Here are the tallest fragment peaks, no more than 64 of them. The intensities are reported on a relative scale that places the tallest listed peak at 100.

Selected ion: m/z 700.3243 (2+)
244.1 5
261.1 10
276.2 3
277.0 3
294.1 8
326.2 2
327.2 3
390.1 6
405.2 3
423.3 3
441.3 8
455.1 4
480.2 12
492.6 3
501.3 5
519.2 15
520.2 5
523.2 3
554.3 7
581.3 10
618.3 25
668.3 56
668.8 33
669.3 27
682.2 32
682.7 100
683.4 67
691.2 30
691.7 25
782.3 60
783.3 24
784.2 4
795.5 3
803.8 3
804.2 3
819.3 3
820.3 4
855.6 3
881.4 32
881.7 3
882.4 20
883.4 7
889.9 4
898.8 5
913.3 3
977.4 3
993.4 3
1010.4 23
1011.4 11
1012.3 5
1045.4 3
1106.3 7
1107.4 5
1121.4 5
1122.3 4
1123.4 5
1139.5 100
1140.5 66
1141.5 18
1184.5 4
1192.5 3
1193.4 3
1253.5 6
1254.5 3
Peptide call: LM[+15.9949]EEVNSTGEFK
Reliability: 99%
PTMs: oxidation on M2; Elemental formula: C59H94N14O23S; Backbone bonds with an ion: 10 of 11; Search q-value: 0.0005; Protein match: General transcription and DNA repair factor IIH subunit TFB2 (TFB2, Q02939); Residues the ladder does not order: L1-M2
Peak annotations: 244.1: b2-NH3, 261.1: b2, 276.2: y2-H2O, 294.1: y2, 390.1: b3, 405.2: y3-H2O, 423.3: y3, 441.3: y8 2+, 480.2: y4, 501.3: b4-H2O, 519.2: b4, 520.2: b4 isotope, 581.3: y5, 618.3: b5, 668.3: y6, 691.2: parent-H2O 2+, 782.3: y7, 783.3: y7 isotope, 819.3: b7, 881.4: y8, 977.4: b9, 993.4: y9-NH3, 1010.4: y9, 1011.4: y9 isotope, 1106.3: b10, 1107.4: b10 isotope, 1121.4: y10-H2O, 1122.3: y10-H2O isotope, 1139.5: y10, 1140.5: y10 isotope, 1253.5: b11, 1254.5: b11 isotope

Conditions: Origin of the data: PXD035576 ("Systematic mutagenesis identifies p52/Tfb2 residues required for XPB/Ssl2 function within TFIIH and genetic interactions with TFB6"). The sample is from Saccharomyces cerevisiae. Sample details: material: Rad3-protein A immunoprecipitate (TFIIH) from whole-cell extract; medium: CSM minus leucine; extract: IgG pull-down, TEV elution, trypsin digest. The enzyme used for digestion was trypsin. Acquisition instrument: Orbitrap Eclipse. The fragment scans are low resolution (about ±0.5 m/z).